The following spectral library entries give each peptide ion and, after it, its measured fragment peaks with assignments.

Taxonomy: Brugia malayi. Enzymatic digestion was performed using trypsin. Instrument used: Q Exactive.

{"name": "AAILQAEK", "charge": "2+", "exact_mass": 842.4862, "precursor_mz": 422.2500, "data": {"102.05": [0.19, "imm. E"], "104.81": 0.10, "110.07": 0.15, "114.82": 0.11, "115.09": [0.78, "a2"], "116.81": 0.09, "120.08": 0.16, "129.10": [0.39, "y1-H2O"], "130.09": [0.13, "y1-NH3"], "131.12": 0.12, "136.08": 0.49, "137.53": 0.09, "139.01": 0.10, "143.08": [0.60, "b2"], "147.11": [0.40, "y1"], "155.08": 0.16, "157.13": 0.26, "158.09": 0.14, "173.13": 0.10, "175.12": 0.46, "176.40": 0.10, "199.18": 0.27, "200.10": [0.13, "internal QA"], "200.14": 0.20, "201.12": 0.11, "208.10": 0.12, "209.77": 0.12, "225.12": 0.12, "242.15": [0.37, "internal LQ"], "244.14": 0.11, "244.16": 0.13, "251.05": 0.25, "255.39": 0.11, "256.16": [0.23, "b3"], "258.14": [0.13, "y2-H2O"], "276.15": [0.19, "y2"], "334.41": 0.10, "347.19": [0.69, "y3"], "355.23": [0.12, "internal ILQ"], "451.85": 0.13, "457.24": [0.28, "y4-H2O"], "458.22": [0.27, "y4-NH3"], "475.25": [0.46, "y4"], "494.85": 0.12, "525.11": 0.12, "556.15": 0.12, "588.33": [1.00, "y5"], "701.02": 0.13, "701.41": [0.62, "y6"], "740.11": 0.11, "745.62": 0.16, "772.45": [0.18, "y7"], "794.05": 0.11, "802.70": 0.11, "812.65": 0.13, "863.81": 0.12}}
Conf.: 0.99

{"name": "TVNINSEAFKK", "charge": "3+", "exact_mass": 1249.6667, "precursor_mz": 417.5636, "data": {"100.04": 0.03, "100.08": 0.04, "101.07": 0.24, "101.11": [0.03, "imm. K"], "102.06": [0.13, "imm. E"], "110.07": 0.17, "110.10": 0.05, "120.08": [0.48, "imm. F"], "128.11": 0.13, "129.07": 0.07, "129.10": [0.75, "y1-H2O"], "130.09": [0.14, "y1-NH3"], "138.09": 0.03, "141.07": 0.03, "141.10": 0.09, "143.08": 0.03, "143.12": 0.03, "147.11": [0.12, "y1"], "155.12": 0.12, "158.09": 0.04, "159.08": 0.04, "169.10": 0.04, "171.08": 0.03, "171.15": 0.14, "173.06": 0.03, "173.13": [1.00, "a2"], "175.12": 0.08, "183.11": [0.16, "b2-H2O"], "185.06": 0.04, "186.12": [0.03, "internal VN-CO"], "187.07": 0.04, "197.09": 0.03, "197.13": 0.05, "199.14": 0.04, "200.14": [0.46, "internal NI-CO"], "201.12": [0.19, "b2"], "202.08": [0.06, "internal NS"], "204.13": 0.07, "211.11": 0.04, "214.12": [0.07, "internal VN"], "215.14": 0.04, "217.08": [0.06, "internal SE"], "219.15": 0.11, "228.13": [0.09, "internal NI"], "244.09": 0.04, "247.14": 0.04, "275.21": [0.10, "y2"], "276.17": [0.06, "internal FK"], "288.12": [0.05, "internal SEA"], "288.20": 0.03, "313.11": [0.03, "internal NSE-H2O"], "315.16": [0.06, "b3"], "331.12": [0.04, "internal NSE"], "422.28": [0.06, "y3"], "493.31": [0.06, "y4"], "497.23": 0.03, "517.27": [0.03, "y9-NH3^2"], "525.78": [0.14, "y9^2"], "526.25": 0.08, "571.29": 0.04, "606.23": 0.03, "686.32": 0.03, "709.38": [0.06, "y6"], "823.43": [0.16, "y7"]}}
Conf.: 0.99

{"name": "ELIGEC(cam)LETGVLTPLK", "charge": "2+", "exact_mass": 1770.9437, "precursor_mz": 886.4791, "data": {"102.06": [0.21, "a1"], "104.05": 0.06, "110.07": 0.12, "116.02": 0.06, "120.08": 0.20, "129.07": 0.08, "129.10": [0.29, "y1-H2O"], "130.09": [0.09, "y1-NH3"], "133.04": [0.23, "imm. C(cam)"], "136.08": 0.10, "141.07": [0.08, "internal TG-H2O"], "147.11": [0.30, "y1"], "159.08": [0.07, "internal TG"], "171.11": [0.13, "internal IG"], "183.15": [0.23, "internal PL-CO"], "187.07": [0.18, "internal GE"], "197.13": 0.15, "199.11": [0.05, "internal TP"], "211.14": [0.07, "internal PL"], "212.10": 0.09, "215.14": [1.00, "a2"], "225.12": [0.09, "b2-H2O"], "243.13": [0.69, "b2"], "244.09": 0.05, "246.13": [0.16, "internal C(cam)L-CO"], "255.13": 0.05, "256.09": 0.11, "258.14": [0.05, "internal TGV"], "260.20": [0.15, "y2"], "274.12": [0.10, "internal C(cam)L"], "294.18": [0.05, "internal LTP-H2O"], "300.15": [0.14, "internal IGE"], "312.19": [0.07, "internal LTP"], "338.21": [0.11, "b3-H2O"], "341.18": 0.09, "347.10": [0.15, "internal GEC(cam)"], "356.22": [0.07, "b3"], "357.25": [0.76, "y3"], "369.18": 0.08, "395.23": [0.07, "b4-H2O"], "403.16": [0.11, "internal EC(cam)L"], "408.22": 0.05, "458.30": [0.29, "y4"], "460.18": [0.08, "internal IGEC(cam)"], "524.27": [0.05, "b5-H2O"], "542.28": [0.08, "b5"], "571.38": [0.12, "y5"], "634.32": 0.07, "702.31": [0.06, "b6"], "704.86": 0.05, "727.47": [0.15, "y7"], "765.41": [0.21, "y14^2"], "765.91": [0.27, "y14^2 isotope"], "786.01": 0.05, "828.44": 0.05, "828.51": [0.12, "y8"], "877.97": 0.05, "957.56": [0.22, "y9"], "1011.48": 0.05, "1070.64": [0.12, "y10"], "1230.67": [0.27, "y11"], "1359.70": [0.10, "y12"], "1408.72": 0.05, "1416.73": [0.39, "y13"]}}
Conf.: 0.99

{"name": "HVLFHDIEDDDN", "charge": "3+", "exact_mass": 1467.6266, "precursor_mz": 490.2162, "data": {"102.05": [0.03, "imm. E"], "110.07": [1.00, "imm. H"], "116.03": [0.02, "y1-NH3"], "120.08": [0.06, "imm. F"], "129.10": 0.11, "130.09": 0.04, "133.06": [0.35, "y1"], "136.08": 0.05, "138.07": 0.05, "147.11": 0.05, "150.02": 0.02, "159.09": 0.04, "164.12": 0.08, "175.12": 0.02, "181.11": 0.02, "185.05": 0.03, "185.16": 0.02, "201.12": 0.06, "203.07": 0.02, "209.14": [0.28, "a2"], "215.14": 0.01, "227.06": 0.02, "230.08": [0.02, "y2-H2O"], "231.06": [0.06, "y2-NH3"], "237.12": 0.02, "237.13": [0.20, "b2"], "248.09": [0.02, "y2"], "253.09": [0.14, "internal HD"], "257.14": [0.02, "internal FH-CO"], "285.13": [0.04, "internal FH"], "303.68": 0.03, "317.68": [0.09, "b5^2"], "328.08": 0.02, "332.21": [0.10, "b3-H2O"], "339.20": 0.05, "347.23": 0.01, "348.16": 0.02, "350.22": [0.07, "b3"], "375.19": [0.35, "b6^2"], "398.22": [0.03, "internal LFH"], "400.16": [0.05, "internal FHD"], "417.73": 0.04, "431.73": [0.06, "b7^2"], "469.29": [0.05, "a4"], "481.76": 0.02, "496.25": [0.09, "b8^2"], "497.29": [0.10, "b4"], "513.24": [0.07, "internal LFHD"], "553.77": [0.10, "b9^2"], "602.27": [0.02, "b10-H2O^2"], "611.28": [0.12, "b10^2"], "626.33": 0.02, "634.34": [0.02, "b5"], "659.79": [0.02, "b11-H2O^2"], "660.29": [0.02, "b11-H2O^2 isotope"], "668.79": [0.14, "b11^2"], "749.37": [0.05, "b6"], "840.30": 0.02, "850.44": 0.02, "851.45": 0.02, "862.45": [0.02, "b7"], "870.39": 0.02, "985.42": 0.02, "1100.45": 0.03}}
Conf.: 0.99

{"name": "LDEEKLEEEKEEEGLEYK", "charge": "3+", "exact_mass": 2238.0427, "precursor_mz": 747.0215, "data": {"102.06": [0.25, "imm. E"], "110.07": 0.04, "120.08": 0.03, "129.10": [1.00, "y1-H2O"], "130.09": [0.21, "y1-NH3"], "136.08": [0.33, "imm. Y"], "143.12": 0.05, "147.11": [0.26, "y1"], "174.95": 0.03, "183.11": 0.09, "187.07": [0.06, "internal EG"], "195.11": 0.06, "201.12": [0.20, "a2"], "213.09": 0.05, "213.12": 0.03, "215.14": [0.06, "internal LE-CO"], "217.08": [0.07, "internal DE-CO"], "229.12": [0.30, "b2"], "231.10": [0.05, "internal EE-CO"], "232.14": 0.03, "240.13": [0.26, "internal EK-H2O"], "241.08": [0.14, "internal EE-H2O"], "243.13": [0.07, "internal LE"], "245.08": [0.10, "internal DE"], "258.14": [0.05, "internal EK"], "259.09": [0.10, "internal EE"], "292.17": [0.04, "y2-H2O"], "300.15": [0.04, "internal EGL"], "310.18": [0.32, "y2"], "351.17": 0.04, "358.16": [0.06, "b3"], "369.18": 0.05, "371.23": [0.04, "internal EKL"], "372.18": [0.03, "internal LEE"], "374.12": [0.05, "internal DEE"], "421.21": [0.08, "y3-H2O"], "427.14": 0.04, "439.22": [0.04, "y3"], "480.21": 0.04, "482.26": 0.04, "487.20": [0.04, "b4"], "498.22": 0.03, "500.27": [0.05, "internal EEKL"], "609.32": [0.07, "y5"], "615.30": [0.03, "b5"], "629.31": 0.04, "664.98": 0.04, "670.98": [0.04, "y16^3"], "709.33": [0.04, "y17^3"], "709.66": [0.08, "y17^3 isotope"], "738.36": [0.06, "y6"], "740.34": 0.04, "741.02": [0.04, "precursor-H2O^3"], "741.35": [0.10, "precursor-NH3^3"], "756.34": [0.04, "y12^2"], "812.88": [0.04, "y13^2"], "857.42": [0.04, "b7"], "867.41": [0.07, "y7"], "876.93": [0.04, "y14^2"], "941.45": [0.04, "y15^2"], "965.44": [0.06, "b16^2"], "996.45": [0.11, "y8"], "1005.97": [0.03, "y16^2"], "1063.48": [0.05, "y17^2"]}}
Conf.: 0.99